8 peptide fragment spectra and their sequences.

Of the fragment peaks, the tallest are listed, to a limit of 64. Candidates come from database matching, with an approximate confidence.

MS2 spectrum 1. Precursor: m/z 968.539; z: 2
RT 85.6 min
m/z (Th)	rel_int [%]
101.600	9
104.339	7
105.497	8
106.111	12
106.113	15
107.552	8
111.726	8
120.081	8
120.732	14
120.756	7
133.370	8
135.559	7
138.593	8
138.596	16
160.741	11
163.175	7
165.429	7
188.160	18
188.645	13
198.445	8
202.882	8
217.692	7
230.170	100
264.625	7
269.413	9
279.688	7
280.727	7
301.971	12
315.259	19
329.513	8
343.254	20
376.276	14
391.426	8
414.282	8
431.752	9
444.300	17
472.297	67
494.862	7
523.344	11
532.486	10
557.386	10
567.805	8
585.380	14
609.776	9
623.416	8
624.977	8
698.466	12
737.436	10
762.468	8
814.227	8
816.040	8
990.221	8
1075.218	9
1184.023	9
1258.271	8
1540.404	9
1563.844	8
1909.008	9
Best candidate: [+229.1629]-IEIIENEEDVFK[+229.1629] (very strong, 99%)
Chemical formula: C82[13C]8H144N16[15N]2O28
Bond coverage: 7 of 11
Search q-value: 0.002
Neutral mass: 1935.063 Da
Annotated peaks: imm F = 120.081, intact tag = 230.170, a1 = 315.259, b1 = 343.254, y1 = 376.276, a2 = 444.300, b2 = 472.297, y2 = 523.344, a3 = 557.386, b3 = 585.380, b4 = 698.466, y4 = 737.436

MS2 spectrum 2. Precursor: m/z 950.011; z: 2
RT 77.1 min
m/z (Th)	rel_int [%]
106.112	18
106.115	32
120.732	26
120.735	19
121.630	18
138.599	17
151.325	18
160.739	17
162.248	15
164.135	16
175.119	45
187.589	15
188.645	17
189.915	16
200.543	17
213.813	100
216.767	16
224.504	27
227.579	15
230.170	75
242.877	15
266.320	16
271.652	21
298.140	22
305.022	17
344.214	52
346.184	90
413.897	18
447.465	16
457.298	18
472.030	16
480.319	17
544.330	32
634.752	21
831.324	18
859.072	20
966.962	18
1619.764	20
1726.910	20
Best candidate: [+229.1629]-NLSTPAELQAAIDGNR (strong, 90%)
Chemical formula: C77[13C]4H136N23[15N]O28
Bond coverage: 5 of 15
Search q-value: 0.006
Neutral mass: 1898.007 Da
Annotated peaks: y1 = 175.119, intact tag = 230.170, int. PAE = 298.140, b1 = 344.214, y3 = 346.184, b2 = 457.298, b3 = 544.330

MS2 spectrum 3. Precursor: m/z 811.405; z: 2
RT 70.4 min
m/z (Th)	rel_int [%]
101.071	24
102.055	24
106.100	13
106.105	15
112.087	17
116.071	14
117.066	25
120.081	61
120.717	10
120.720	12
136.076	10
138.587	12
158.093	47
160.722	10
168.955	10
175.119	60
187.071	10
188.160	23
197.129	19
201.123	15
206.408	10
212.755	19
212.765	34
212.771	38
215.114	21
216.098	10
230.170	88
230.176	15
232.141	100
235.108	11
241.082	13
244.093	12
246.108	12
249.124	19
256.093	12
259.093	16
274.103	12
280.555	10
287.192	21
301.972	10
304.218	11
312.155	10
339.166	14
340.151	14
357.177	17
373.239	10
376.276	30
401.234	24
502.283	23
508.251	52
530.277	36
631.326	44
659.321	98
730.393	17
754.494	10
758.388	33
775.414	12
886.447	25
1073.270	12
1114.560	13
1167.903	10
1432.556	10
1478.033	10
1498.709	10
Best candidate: [+229.1629]-GNEEVQIDFEGR (very strong, 99%)
Chemical formula: C66[13C]4H109N18[15N]O25
Bond coverage: 9 of 11
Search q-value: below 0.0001
Neutral mass: 1620.795 Da
Annotated peaks: imm Q = 101.071, imm E = 102.055, imm R-NH3 = 112.087, imm F = 120.081, y1-NH3 = 158.093, y1 = 175.119, int. EG = 187.071, y2-NH3 = 215.114, int. NE-CO = 216.098, intact tag = 230.170, y2 = 232.141, int. EE-H2O = 241.082, int. NE = 244.093, int. EE = 259.093, b1 = 287.192, int. EVQ-H2O = 339.166, int. EVQ = 357.177, a2 = 373.239, b2 = 401.234, a3 = 502.283, y4 = 508.251, b3 = 530.277, a4 = 631.326, b4 = 659.321, a5 = 730.393, b5 = 758.388, b6 = 886.447, b8 = 1114.560

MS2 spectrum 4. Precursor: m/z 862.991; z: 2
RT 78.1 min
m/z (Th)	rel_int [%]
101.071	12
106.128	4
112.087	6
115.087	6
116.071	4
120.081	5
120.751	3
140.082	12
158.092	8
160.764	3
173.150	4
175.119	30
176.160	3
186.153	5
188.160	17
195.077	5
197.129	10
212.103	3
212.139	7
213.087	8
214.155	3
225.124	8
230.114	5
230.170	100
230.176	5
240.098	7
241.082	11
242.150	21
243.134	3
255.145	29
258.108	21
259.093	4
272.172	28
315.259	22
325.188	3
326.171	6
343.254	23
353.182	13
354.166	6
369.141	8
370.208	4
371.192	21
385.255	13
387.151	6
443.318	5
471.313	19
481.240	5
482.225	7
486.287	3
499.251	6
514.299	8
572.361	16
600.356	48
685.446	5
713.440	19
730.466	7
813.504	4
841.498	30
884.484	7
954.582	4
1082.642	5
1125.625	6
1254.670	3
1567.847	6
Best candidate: [+229.1629]-LQEIQLQEEIPR (very strong, 99%)
Chemical formula: C73[13C]4H130N19[15N]O24
Bond coverage: 11 of 11
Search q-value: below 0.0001
Neutral mass: 1723.967 Da
Annotated peaks: imm Q = 101.071, imm R-NH3 = 112.087, y1-NH3 = 158.092, y1 = 175.119, int. IQ-CO = 214.155, int. EI-H2O = 225.124, int. QE-CO = 230.114, intact tag = 230.170, int. QE-H2O = 240.098, int. EE-H2O = 241.082, int. IQ = 242.150, int. EI = 243.134, y2-NH3 = 255.145, int. QE = 258.108, int. EE = 259.093, y2 = 272.172, a1 = 315.259, b1 = 343.254, int. QEI-H2O = 353.182, int. QEE-H2O = 369.141, int. QLQ = 370.208, int. QEI = 371.192, y3 = 385.255, int. QEE = 387.151, a2 = 443.318, b2 = 471.313, int. QEIQ = 499.251, y4 = 514.299, a3 = 572.361, b3 = 600.356, a4 = 685.446, b4 = 713.440, a5 = 813.504, b5 = 841.498, y7 = 884.484, b6 = 954.582, b7 = 1082.642, y9 = 1125.625, y10 = 1254.670

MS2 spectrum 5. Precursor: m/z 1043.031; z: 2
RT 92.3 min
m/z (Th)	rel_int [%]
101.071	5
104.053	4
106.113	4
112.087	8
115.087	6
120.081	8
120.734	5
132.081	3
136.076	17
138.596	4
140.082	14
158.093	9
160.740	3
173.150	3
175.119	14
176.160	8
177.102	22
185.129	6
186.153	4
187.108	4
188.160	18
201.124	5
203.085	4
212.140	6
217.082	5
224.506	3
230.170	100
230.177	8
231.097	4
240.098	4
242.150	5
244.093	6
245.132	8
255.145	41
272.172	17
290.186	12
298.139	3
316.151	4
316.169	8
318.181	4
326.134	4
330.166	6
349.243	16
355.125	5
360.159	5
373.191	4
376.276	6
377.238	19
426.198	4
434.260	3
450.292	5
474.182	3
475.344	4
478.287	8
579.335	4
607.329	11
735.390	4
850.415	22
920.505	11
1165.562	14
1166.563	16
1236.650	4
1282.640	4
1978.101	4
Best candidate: [+229.1629]-FTEQDVTDLMALGYPR (very strong, 99%)
Chemical formula: C90[13C]4H146N21[15N]O29S
Bond coverage: 8 of 15
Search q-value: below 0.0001
Neutral mass: 2084.047 Da
Annotated peaks: imm Q = 101.071, imm M = 104.053, imm R-NH3 = 112.087, imm F = 120.081, imm Y = 136.076, y1-NH3 = 158.093, y1 = 175.119, intact tag = 230.170, int. ALG = 242.150, y2-NH3 = 255.145, y2 = 272.172, int. DVT-H2O = 298.139, int. DVT = 316.151, int. LMA = 316.169, int. TDL = 330.166, a1 = 349.243, int. DLM = 360.159, int. MALG = 373.191, b1 = 377.238, a2 = 450.292, int. TEQD = 474.182, b2 = 478.287, a3 = 579.335, b3 = 607.329, b4 = 735.390, b5 = 850.415, y8 = 920.505, b8 = 1165.562, b8 13C = 1166.563

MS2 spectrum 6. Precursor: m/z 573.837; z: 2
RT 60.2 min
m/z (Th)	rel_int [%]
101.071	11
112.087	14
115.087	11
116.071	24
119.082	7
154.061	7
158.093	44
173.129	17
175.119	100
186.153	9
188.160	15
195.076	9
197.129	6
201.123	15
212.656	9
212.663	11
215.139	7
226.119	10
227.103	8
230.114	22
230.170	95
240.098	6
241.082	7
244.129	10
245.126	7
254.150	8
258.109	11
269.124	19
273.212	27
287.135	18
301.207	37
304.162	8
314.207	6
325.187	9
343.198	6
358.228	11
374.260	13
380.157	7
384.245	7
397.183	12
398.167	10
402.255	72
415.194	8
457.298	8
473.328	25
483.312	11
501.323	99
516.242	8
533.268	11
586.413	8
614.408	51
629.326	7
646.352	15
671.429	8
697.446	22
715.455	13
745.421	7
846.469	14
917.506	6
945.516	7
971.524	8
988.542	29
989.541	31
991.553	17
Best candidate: [+229.1629]-ATVLTQER (very strong, 99%)
Chemical formula: C46[13C]4H88N13[15N]O16
Bond coverage: 7 of 7
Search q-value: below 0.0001
Neutral mass: 1145.659 Da
Annotated peaks: imm Q = 101.071, imm R-NH3 = 112.087, y1-NH3 = 158.093, int. TV-CO = 173.129, y1 = 175.119, int. LT-H2O = 197.129, int. TV = 201.123, int. LT = 215.139, int. TQ = 230.114, intact tag = 230.170, int. QE-H2O = 240.098, int. QE = 258.109, a1 = 273.212, y2-NH3 = 287.135, b1 = 301.207, y2 = 304.162, int. TVL = 314.207, int. LTQ-H2O = 325.187, int. LTQ = 343.198, a2 = 374.260, b2-H2O = 384.245, b2 = 402.255, y3-NH3 = 415.194, a3 = 473.328, b3-H2O = 483.312, b3 = 501.323, y4-NH3 = 516.242, y4 = 533.268, a4 = 586.413, b4 = 614.408, y5-NH3 = 629.326, y5 = 646.352, b5-H2O = 697.446, b5 = 715.455, y6 = 745.421, y7 = 846.469

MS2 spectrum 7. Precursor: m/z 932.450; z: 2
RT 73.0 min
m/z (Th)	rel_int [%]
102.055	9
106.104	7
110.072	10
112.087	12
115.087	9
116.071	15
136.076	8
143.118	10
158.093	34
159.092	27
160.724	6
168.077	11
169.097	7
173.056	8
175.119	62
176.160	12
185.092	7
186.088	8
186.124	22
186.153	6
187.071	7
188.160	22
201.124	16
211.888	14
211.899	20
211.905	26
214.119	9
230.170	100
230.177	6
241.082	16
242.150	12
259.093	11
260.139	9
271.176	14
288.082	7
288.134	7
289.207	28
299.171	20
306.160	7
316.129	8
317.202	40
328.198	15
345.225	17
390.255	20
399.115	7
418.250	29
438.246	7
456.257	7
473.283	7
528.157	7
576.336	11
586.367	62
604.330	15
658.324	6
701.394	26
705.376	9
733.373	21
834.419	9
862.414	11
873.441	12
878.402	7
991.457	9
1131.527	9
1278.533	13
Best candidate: [+229.1629]-STWEEEGDDIQGLR (very strong, 99%)
Chemical formula: C76[13C]4H123N20[15N]O30
Bond coverage: 11 of 13
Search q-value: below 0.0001
Neutral mass: 1862.885 Da
Annotated peaks: imm E = 102.055, imm R-NH3 = 112.087, y1-NH3 = 158.093, imm W = 159.092, int. GD = 173.056, y1 = 175.119, int. QG = 186.088, int. EG = 187.071, intact tag = 230.170, int. EE-H2O = 241.082, int. IQ = 242.150, int. EE = 259.093, int. TW-CO = 260.139, y2-NH3 = 271.176, int. GDD = 288.082, int. TW = 288.134, a1 = 289.207, int. IQG = 299.171, int. WE = 316.129, b1 = 317.202, y3-NH3 = 328.198, y3 = 345.225, a2 = 390.255, b2 = 418.250, y4-NH3 = 456.257, y4 = 473.283, a3 = 576.336, y5 = 586.367, b3 = 604.330, y6 = 701.394, a4 = 705.376, b4 = 733.373, a5 = 834.419, b5 = 862.414, y8 = 873.441, b6 = 991.457, y10 = 1131.527, b9 = 1278.533

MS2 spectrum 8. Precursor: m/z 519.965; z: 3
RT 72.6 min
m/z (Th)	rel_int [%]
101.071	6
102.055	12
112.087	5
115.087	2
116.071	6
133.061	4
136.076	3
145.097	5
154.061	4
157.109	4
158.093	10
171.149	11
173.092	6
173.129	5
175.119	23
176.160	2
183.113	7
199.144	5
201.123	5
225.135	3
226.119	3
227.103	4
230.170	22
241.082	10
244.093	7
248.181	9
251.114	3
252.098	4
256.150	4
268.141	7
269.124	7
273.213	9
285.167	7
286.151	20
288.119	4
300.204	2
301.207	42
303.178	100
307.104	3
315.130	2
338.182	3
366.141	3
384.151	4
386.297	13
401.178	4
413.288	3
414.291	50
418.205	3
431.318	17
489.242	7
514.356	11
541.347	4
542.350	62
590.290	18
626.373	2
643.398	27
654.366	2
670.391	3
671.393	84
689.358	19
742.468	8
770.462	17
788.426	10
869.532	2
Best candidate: [+229.1629]-ALQEVVVTADQR (very strong, 99%)
Chemical formula: C64[13C]4H117N18[15N]O22
Bond coverage: 11 of 11
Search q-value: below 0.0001
Neutral mass: 1556.873 Da
Annotated peaks: imm Q = 101.071, imm E = 102.055, imm R-NH3 = 112.087, int. TA-CO = 145.097, y1-H2O = 157.109, y1-NH3 = 158.093, int. VV-CO = 171.149, int. TA = 173.092, int. VT-CO = 173.129, y1 = 175.119, int. VT-H2O = 183.113, int. VV = 199.144, int. VT = 201.123, intact tag = 230.170, int. DQ = 244.093, a1 = 273.213, y2-H2O = 285.167, y2-NH3 = 286.151, int. TAD = 288.119, b1 = 301.207, y2 = 303.178, int. ADQ = 315.130, a2 = 386.297, y3-NH3 = 401.178, b2 = 414.291, y3 = 418.205, y4 = 489.242, a3 = 514.356, b3 = 542.350, y5 = 590.290, a4 = 643.398, b4-NH3 = 654.366, b4 = 671.393, y6 = 689.358, a5 = 742.468, b5 = 770.462, y7 = 788.426, b6 = 869.532

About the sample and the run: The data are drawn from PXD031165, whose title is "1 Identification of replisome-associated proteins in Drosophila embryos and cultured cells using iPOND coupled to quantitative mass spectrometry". Biological source: Drosophila melanogaster. The sample: material: whole embryos; time: 3-5 h after egg laying (post-MZT); extract: iPOND streptavidin pull-down of EdU-labelled nascent chromatin; multiplexed conditions: EdU pulse and thymidine chase replicates. Enzyme: trypsin. How were the ions fragmented? By HCD.